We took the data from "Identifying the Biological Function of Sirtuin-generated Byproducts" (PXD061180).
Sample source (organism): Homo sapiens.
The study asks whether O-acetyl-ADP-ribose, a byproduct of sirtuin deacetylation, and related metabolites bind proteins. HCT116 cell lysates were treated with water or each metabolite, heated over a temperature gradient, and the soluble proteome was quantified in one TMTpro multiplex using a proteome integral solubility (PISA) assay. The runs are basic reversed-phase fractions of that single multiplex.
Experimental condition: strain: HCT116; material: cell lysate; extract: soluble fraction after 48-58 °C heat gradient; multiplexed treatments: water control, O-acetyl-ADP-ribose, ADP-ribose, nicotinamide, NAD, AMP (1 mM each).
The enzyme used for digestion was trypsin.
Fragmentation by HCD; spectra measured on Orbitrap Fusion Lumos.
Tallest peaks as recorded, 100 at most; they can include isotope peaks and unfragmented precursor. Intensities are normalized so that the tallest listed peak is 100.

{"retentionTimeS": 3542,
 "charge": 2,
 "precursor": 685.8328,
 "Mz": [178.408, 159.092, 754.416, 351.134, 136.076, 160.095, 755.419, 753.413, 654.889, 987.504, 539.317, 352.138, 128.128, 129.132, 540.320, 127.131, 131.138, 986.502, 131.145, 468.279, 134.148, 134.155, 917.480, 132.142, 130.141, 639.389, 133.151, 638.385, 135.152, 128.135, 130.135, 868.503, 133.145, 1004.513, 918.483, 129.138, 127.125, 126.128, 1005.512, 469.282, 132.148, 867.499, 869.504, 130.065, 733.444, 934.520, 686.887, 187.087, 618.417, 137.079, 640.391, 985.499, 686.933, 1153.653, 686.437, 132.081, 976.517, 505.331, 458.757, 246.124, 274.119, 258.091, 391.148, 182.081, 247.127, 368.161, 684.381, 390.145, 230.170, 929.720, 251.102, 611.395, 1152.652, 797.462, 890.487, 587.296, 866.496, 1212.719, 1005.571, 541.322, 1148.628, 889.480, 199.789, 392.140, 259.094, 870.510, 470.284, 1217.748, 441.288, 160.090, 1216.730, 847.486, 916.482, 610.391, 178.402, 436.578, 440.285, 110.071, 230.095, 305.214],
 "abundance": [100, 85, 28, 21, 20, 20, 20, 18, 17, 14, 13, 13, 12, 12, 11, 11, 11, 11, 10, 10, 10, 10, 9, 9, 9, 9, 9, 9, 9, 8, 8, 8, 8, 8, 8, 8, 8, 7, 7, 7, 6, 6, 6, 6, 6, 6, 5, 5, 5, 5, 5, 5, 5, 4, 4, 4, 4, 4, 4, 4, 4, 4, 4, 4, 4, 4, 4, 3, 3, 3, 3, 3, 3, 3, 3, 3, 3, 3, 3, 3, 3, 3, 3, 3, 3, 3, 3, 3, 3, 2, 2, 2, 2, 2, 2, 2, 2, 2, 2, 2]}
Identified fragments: [(159.092, "W immonium"), (136.076, "Y immonium"), (160.095, "W immonium 13C"), (753.413, "b4"), (539.317, "b2"), (128.128, "reporter"), (129.132, "reporter"), (127.131, "reporter"), (131.138, "reporter"), (131.145, "reporter"), (468.279, "b1"), (134.148, "reporter"), (134.155, "reporter"), (132.142, "reporter"), (130.141, "reporter"), (133.151, "reporter"), (638.385, "b3"), (135.152, "reporter"), (128.135, "reporter"), (130.135, "reporter"), (133.145, "reporter"), (129.138, "reporter"), (127.125, "reporter"), (126.128, "reporter"), (469.282, "b1 13C"), (132.148, "reporter"), (137.079, "Y immonium 13C"), (985.499, "b6-H2O"), (182.081, "y1"), (368.161, "y2"), (470.284, "b1 13C2"), (916.482, "b5"), (610.391, "a3"), (440.285, "a1"), (305.214, "tag ion")]
Possible identities: {"[TMTpro]-YAVDYSWY": "90%"}
Formula: C61[13C]7H88N10[15N]2O18
Precursor mass error: -0.3 ppm
Bond coverage: 7 of 7
Protein: AP-2 complex subunit alpha-1 (AP2A1, O95782)
Position in protein: 435-442
Taxon: Homo sapiens
Neutral mass: 1369.651 Da
Stretches of unproven order: none